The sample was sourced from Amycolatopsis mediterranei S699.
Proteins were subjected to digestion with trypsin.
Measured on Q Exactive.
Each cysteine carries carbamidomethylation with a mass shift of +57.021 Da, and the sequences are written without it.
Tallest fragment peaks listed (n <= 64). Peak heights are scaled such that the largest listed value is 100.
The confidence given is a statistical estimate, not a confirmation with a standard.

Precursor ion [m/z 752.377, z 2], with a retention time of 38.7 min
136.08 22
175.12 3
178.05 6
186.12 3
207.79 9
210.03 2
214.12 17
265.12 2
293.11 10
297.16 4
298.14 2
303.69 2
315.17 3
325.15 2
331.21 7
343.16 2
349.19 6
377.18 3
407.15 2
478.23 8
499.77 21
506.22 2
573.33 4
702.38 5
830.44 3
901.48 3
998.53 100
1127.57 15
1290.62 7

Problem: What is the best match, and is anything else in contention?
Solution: GGVYEPAQEIEGVR [confident, 99%]

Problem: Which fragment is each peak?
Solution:
175.12 → y_1
331.21 → y_3
573.33 → y_5
702.38 → y_6
830.44 → y_7
901.48 → y_8
998.53 → y_9
499.77 → y_9^2
1127.57 → y_10
1290.62 → y_11
214.12 → b_3
377.18 → b_4
506.22 → b_5
186.12 → a_3
349.19 → a_4
478.23 → a_5
265.12 → internal-YE-CO
293.11 → internal-YE
297.16 → internal-PAQ
298.14 → internal-EPA
136.08 → imm. Y

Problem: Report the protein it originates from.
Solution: glucarate dehydratase (RAM_30635, A0A9R0P1T9), residues 190 to 203.

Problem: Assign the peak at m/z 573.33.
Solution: The peak at m/z 573.33 is y_5: the last 5 residues (IEGVR), charge 1+.

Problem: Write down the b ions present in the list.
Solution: b3, b4 and b5.

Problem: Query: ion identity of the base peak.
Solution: m/z 998.53 is assigned as y_9, that is, the last 9 residues (PAQEIEGVR), charge 1+.